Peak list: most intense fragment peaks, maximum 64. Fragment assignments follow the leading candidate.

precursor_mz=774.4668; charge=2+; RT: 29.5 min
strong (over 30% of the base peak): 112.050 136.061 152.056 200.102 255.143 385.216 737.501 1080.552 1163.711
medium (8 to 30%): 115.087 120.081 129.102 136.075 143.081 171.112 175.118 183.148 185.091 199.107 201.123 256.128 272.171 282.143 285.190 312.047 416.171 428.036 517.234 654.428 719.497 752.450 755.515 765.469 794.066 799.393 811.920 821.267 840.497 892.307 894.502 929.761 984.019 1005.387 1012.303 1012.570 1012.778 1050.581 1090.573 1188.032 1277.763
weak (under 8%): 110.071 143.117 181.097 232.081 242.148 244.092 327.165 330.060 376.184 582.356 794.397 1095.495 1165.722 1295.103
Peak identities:
175.118: y1
272.171: y2
654.428: y6
840.497: y8
1163.711: y11
582.356: y11^2
385.216: b3
765.469: b7
894.502: b8
1050.581: b10
255.143: y2-17
201.123: a2
Candidate sequences:
- [Formyl]-TVRPILGEVGILPR: 65%

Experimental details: Sample species: Caulobacter vibrioides NA1000. Recorded for this sample: strain: NA1000; material: cells; genotype: wild type; time: exponential phase; medium: PYE; extract: SCX fraction, IMAC phosphopeptide enrichment. Digestion enzyme: trypsin. The mass spectrometer used was Q Exactive, with HCD as the fragmentation method.